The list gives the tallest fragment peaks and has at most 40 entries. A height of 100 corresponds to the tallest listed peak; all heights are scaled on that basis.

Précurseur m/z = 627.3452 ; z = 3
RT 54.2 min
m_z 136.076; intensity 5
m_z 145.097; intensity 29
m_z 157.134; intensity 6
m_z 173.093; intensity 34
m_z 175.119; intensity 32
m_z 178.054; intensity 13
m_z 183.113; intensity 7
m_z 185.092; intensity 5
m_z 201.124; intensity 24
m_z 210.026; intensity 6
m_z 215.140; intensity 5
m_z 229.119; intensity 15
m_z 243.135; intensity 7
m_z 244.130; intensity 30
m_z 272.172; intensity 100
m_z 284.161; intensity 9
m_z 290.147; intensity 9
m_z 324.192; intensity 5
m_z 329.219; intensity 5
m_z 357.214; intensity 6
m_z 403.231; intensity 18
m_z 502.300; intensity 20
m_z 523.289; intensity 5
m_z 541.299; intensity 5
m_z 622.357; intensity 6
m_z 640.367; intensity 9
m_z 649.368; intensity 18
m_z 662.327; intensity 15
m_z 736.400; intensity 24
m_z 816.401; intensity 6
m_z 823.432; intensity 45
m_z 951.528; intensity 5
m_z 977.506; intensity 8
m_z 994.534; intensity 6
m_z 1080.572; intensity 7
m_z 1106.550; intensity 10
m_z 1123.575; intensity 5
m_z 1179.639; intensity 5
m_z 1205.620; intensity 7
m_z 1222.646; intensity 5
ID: TAAITTVVEK(carb)SSFVIDR (prob. 90%)
PTMs: carbamylation on K10
Molecular formula: C82H138N22O28
Intensity explained: 65%
Cleavages seen: 13 of 16
Protein match: Uncharacterized protein (NITINOP_1582, A0A0S4KTC6)
Residues: 224-240
Protein's organism: Candidatus Nitrospira
Residues whose order the peaks leave open: T1-A2, T5-V7
Identified fragments: a2 at 145.10, b2 at 173.09, y1 at 175.12, internal TV-H2O at 183.11, internal TV at 201.12, internal IT at 215.14, internal VE at 229.12, b3 at 244.13, y2 at 290.15, a4 at 329.22, b4 at 357.21, y3 at 403.23, y4 at 502.30, b6-H2O at 541.30, b7-H2O at 640.37, y5 at 649.37, y6 at 736.40, y7 at 823.43, y8-NH3 at 977.51, y8 at 994.53, y9-NH3 at 1106.55, y9 at 1123.58, y10-NH3 at 1205.62, y10 at 1222.65

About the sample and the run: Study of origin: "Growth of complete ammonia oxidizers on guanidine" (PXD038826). The sample was prepared from Candidatus Nitrospira inopinata. For digestion, trypsin was used. Measured on Q Exactive HF (HCD).